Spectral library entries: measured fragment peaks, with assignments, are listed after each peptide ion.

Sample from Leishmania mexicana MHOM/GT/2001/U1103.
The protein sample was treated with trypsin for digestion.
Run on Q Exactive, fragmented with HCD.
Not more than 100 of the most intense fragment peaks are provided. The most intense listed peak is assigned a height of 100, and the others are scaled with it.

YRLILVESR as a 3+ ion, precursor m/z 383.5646
  185.104;1
  185.165;9 internal-LV-28
  187.096;2 y3-18^2
  187.144;8
  197.129;1
  198.086;1
  199.071;4 internal-ES-18
  199.180;5
  201.124;10 internal-VE-28
  202.119;3
  203.102;1
  210.088;1
  213.160;4 internal-LV
  217.082;1 internal-ES
  217.133;1 b3^2
  220.128;1
  225.098;4
  227.113;5
  229.118;5 internal-VE
  232.141;4
  233.164;1
  235.120;3
  244.140;3 y2-18
  245.124;23 y2-17
  245.634;1 y4^2
  253.166;3
  259.152;1
  259.676;14
  261.123;5
  262.151;100 y2
  270.192;1 internal-RL
  277.163;1
  283.145;1
  295.140;2
  298.187;3
  302.086;1
  303.109;1
  303.145;76 b2-17
  313.151;2
  316.218;5
  319.112;2
  320.132;1
  320.172;79 b2
  320.210;1
  322.183;1
  326.146;2
  331.161;1
  338.146;1
  338.183;3
  339.131;1
  347.161;1
  355.173;1
  355.281;9
  356.157;13
  359.108;1
  371.205;2
  373.179;20 y3-18
  374.165;7 y3-17
  388.234;3
  391.193;97 y3
  399.205;2
  405.261;29 a3
  409.222;1
  411.271;3
  416.228;11 b3-17
  432.274;11
  433.256;60 b3
  450.282;5
  454.238;1
  455.231;1
  459.744;2
  468.258;1
  468.757;1
  472.250;5 y4-18
  473.238;4 y4-17
  490.262;76 y4
  494.284;1
  501.244;2
  501.318;2
  502.351;1
  518.282;2
  518.344;75 a4
  529.314;2 b4-17
  545.355;12
  546.340;89 b4
  579.306;2
  585.336;2 y5-18
  590.303;2
  603.346;23 y5
  613.328;1
  615.432;1
  631.429;52 a5
  659.311;1
  659.423;45 b5
  730.499;1
How sure: almost certain, 99%

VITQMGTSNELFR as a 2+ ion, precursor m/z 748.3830
  185.165;54 a2
  195.076;14
  211.534;2
  212.103;4 internal-TQ-18
  213.160;34 b2
  215.139;4 internal-IT
  230.114;42 internal-TQ
  244.092;2 internal-NE
  295.835;2
  296.195;4 b3-18
  305.161;4 y2-17
  322.187;4 y2
  325.187;3
  331.124;3 internal-SNE
  353.182;3
  361.152;4 internal-TQM
  369.998;3
  418.181;3
  435.273;14 y3
  436.271;3
  476.371;3
  564.315;4 y4
  582.773;3 y10-18^2
  620.409;3
  678.359;10 y5
  765.388;26 y6
  844.358;3
  866.440;18 y7
  905.447;12 y8-18
  906.435;5 y8-17
  923.458;100 y8
  1036.496;10 y9-18
  1037.484;9
  1054.500;87 y9
  1153.319;4
  1164.542;4 y10-18
  1165.542;13
  1182.556;20 y10
  1239.581;5
  1283.605;53 y11
  1284.581;17
How sure: almost certain, 99%

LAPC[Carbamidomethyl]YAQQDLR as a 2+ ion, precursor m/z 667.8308
  183.077;3
  185.129;4 b2
  201.124;5
  203.176;3
  230.095;38 internal-PC[Carbamidomethyl]-28
  244.166;3
  255.108;7
  258.091;51 internal-PC[Carbamidomethyl]
  268.059;4
  288.203;100 y2
  296.106;21
  310.175;7
  310.523;3
  330.145;4
  365.318;4
  395.135;4
  399.229;4
  421.153;19 internal-PC[Carbamidomethyl]Y
  492.189;6 internal-APC[Carbamidomethyl]Y
  514.265;14 y4-17
  531.291;9 y4
  610.801;5
  629.283;18
  659.346;20 y5
  705.412;4
  707.351;24
  730.386;64 y6
  813.407;7
  822.377;9
  863.331;6
  893.449;89 y7
  951.409;8
  1036.447;5 y8-17
  1053.480;62 y8
  1064.504;7
  1150.536;34 y9
How sure: almost certain, 99%

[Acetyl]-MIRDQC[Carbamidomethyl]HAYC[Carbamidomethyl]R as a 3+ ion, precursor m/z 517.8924
  181.096;1
  187.144;27
  201.069;1
  203.060;1
  205.100;3
  207.113;2
  209.103;2
  215.139;11
  218.096;13
  229.064;2
  233.095;1
  243.132;1
  246.090;7
  253.074;1
  253.165;4
  254.162;1
  255.144;6
  260.106;4
  262.150;3
  272.172;100
  284.071;1
  288.203;1
  298.099;1
  301.098;2
  318.091;2
  318.123;10 y2-17
  324.102;2
  335.149;6 y2
  354.157;1
  355.169;1
  360.106;1
  368.154;1
  368.194;2
  369.135;1 internal-C[Carbamidomethyl]HA
  374.160;1
  377.129;6
  385.220;4 internal-IRD
  391.195;1
  395.141;1 internal-AYC[Carbamidomethyl]
  443.246;4 b3
  478.218;2
  481.186;2 y3-17
  485.286;4
  486.283;5
  489.186;1 y7-17^2
  492.212;1 b7^2
  498.213;22 y3
  513.274;4 internal-IRDQ
  515.206;2
  529.276;1
  530.305;1
  552.222;1 y4-17
  558.267;14 b4
  569.250;47 y4
  571.243;3
  575.297;4
  577.255;13
  579.233;4
  582.294;1
  607.724;1
  616.373;4
  624.750;1 y9-17^2
  645.313;2
  657.332;5
  658.332;10 a5
  674.383;1
  686.325;17 b5
  688.293;4
  706.305;23 y5
  708.364;4
  729.372;2
  755.352;9
  779.402;6
  788.374;6
  802.347;2
  802.481;5
  818.365;21 a6
  819.378;24
  846.360;17 b6
  866.336;1 y6
  1069.759;1
  1109.426;1 y8
  1220.575;1
How sure: almost certain, 99%

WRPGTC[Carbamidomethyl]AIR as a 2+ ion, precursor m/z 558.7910
  183.114;1
  185.104;2
  185.129;1 internal-AI
  187.087;1
  195.088;1
  197.104;2
  197.128;1
  201.123;5
  207.738;1
  215.138;2
  219.079;2
  232.074;1 internal-C[Carbamidomethyl]A
  239.113;1
  246.127;1
  251.151;1
  255.145;5
  256.128;2 internal-PGT
  258.145;2
  260.197;5
  271.176;2 y2-17
  272.169;1
  276.158;1
  281.141;2
  283.158;1
  284.139;10
  289.162;2
  298.167;2
  300.156;1
  300.191;2
  303.178;1
  309.134;12
  326.161;56 b2-17
  343.188;24 b2
  354.142;1
  379.676;1 b6^2
  387.165;1
  387.698;4 y7^2
  396.189;1
  401.196;1
  415.191;4 b7^2
  416.161;1 internal-PGTC[Carbamidomethyl]
  457.237;5 y8-17^2
  465.749;2 y8^2
  487.198;4 internal-PGTC[Carbamidomethyl]A
  502.241;1 y4-17
  519.266;4 y4
  523.260;4
  527.296;1
  536.773;1
  541.768;4
  551.256;1
  572.286;2
  617.309;2
  618.293;1
  620.316;2 y5
  659.337;1 y6-18
  667.327;4
  677.339;11 y6
  728.374;2
  730.363;6
  756.389;2 y7-18
  757.364;8 y7-17
  758.358;5
  759.335;2
  760.470;1
  774.392;100 y7
  774.540;2
  801.382;16 a7
  829.377;15 b7
  830.369;4
  909.370;6
  913.465;4 y8-17
  914.466;15 a8
  942.463;4 b8
  954.448;1
  960.466;1
  961.454;1
How sure: almost certain, 99%